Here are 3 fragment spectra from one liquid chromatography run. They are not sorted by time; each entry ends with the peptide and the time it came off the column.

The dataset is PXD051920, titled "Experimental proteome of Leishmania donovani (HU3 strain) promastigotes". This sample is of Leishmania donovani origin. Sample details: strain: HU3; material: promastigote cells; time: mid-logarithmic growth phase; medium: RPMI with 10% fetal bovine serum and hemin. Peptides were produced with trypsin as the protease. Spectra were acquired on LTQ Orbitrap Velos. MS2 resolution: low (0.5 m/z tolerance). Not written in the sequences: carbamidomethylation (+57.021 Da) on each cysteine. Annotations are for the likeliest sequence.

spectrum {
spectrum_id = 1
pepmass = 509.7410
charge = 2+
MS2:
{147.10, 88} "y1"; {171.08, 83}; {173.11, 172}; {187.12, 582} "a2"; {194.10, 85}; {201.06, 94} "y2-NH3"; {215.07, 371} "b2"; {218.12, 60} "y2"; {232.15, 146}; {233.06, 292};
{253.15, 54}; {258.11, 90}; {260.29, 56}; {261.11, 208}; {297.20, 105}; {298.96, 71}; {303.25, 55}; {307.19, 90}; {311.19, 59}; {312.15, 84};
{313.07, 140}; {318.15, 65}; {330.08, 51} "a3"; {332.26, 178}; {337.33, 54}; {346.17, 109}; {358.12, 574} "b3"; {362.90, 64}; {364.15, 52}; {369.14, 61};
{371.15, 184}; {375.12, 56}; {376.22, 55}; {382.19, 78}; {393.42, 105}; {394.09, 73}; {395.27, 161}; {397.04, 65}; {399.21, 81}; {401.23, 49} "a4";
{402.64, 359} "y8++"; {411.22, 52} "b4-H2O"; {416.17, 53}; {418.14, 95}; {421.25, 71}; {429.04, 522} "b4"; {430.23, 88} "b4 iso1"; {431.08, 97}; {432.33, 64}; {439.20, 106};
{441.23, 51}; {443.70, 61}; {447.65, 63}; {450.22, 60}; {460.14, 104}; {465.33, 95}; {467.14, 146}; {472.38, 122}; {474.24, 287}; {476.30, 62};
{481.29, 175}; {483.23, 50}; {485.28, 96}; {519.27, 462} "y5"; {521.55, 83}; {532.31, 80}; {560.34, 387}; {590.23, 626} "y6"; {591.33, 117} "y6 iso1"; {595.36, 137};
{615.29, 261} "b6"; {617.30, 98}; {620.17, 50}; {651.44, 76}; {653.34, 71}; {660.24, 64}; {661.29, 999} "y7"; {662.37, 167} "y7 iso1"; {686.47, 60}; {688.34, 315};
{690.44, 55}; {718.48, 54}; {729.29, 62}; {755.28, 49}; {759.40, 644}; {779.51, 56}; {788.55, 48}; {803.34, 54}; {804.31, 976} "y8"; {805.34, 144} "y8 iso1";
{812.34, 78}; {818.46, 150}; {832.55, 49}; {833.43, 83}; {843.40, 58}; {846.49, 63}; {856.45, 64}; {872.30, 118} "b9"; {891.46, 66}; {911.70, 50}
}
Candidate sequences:
* DVE(me)AADDAAK - probable, 90%
Eluted at 31.6 min

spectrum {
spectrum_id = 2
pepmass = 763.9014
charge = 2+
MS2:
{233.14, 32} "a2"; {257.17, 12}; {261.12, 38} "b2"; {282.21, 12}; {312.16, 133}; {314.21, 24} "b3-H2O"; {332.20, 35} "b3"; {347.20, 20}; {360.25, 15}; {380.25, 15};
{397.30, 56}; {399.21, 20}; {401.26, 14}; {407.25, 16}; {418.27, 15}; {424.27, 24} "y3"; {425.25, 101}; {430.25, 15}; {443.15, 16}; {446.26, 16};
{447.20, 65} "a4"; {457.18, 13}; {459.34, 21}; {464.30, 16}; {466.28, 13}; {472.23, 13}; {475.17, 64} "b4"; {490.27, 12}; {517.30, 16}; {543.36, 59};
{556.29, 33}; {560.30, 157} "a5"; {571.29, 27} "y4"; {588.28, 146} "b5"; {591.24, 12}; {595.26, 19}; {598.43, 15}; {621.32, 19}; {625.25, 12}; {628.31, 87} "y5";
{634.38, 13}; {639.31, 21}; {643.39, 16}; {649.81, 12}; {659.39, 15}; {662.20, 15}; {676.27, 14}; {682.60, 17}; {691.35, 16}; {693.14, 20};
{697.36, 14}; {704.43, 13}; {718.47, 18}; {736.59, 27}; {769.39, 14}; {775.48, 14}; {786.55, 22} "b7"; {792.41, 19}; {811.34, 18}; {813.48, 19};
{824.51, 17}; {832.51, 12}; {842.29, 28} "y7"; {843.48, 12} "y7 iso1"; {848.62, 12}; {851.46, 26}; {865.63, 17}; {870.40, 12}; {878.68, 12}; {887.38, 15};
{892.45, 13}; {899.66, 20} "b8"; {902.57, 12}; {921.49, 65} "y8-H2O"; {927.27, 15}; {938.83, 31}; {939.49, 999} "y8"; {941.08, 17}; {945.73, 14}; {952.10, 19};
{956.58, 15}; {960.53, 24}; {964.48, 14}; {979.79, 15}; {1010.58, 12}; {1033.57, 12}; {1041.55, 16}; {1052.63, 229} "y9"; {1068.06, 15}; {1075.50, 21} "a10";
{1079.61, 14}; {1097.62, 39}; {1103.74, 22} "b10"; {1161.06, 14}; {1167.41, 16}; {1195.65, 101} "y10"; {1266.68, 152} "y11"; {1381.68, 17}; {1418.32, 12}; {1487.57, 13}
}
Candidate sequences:
* YPAE(me)LPTLGFNYK - probable, 90%
Eluted at 157.6 min

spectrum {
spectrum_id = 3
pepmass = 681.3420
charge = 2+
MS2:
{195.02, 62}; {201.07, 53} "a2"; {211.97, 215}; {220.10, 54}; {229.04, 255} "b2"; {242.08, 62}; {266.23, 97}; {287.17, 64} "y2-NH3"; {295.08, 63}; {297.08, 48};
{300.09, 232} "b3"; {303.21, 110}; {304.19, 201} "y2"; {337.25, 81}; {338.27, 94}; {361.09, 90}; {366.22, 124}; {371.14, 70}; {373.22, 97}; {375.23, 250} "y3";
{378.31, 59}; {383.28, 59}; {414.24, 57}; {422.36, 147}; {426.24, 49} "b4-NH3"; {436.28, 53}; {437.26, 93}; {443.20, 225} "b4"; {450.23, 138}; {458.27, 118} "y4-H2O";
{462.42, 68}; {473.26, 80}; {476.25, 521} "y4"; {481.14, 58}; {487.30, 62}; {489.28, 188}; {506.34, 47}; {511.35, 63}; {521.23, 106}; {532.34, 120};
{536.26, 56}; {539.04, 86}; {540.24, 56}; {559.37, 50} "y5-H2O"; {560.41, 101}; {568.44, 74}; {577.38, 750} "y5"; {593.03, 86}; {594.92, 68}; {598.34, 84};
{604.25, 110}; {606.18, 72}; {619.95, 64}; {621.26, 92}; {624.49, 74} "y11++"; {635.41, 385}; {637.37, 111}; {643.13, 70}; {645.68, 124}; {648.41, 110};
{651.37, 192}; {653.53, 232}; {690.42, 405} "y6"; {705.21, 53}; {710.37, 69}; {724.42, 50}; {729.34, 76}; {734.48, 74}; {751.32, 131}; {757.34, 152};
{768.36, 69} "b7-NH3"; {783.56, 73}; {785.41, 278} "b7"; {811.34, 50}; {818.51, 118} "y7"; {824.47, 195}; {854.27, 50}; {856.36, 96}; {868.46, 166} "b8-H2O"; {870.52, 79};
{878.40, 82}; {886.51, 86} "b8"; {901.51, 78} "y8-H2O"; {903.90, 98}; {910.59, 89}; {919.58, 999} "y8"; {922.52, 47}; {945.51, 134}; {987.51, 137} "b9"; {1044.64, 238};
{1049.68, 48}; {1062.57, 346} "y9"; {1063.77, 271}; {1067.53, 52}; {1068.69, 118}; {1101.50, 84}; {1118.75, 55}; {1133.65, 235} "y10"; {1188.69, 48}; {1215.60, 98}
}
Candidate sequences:
* NNAE(me)TQLTTAER - probable, 90%
Eluted at 64.8 min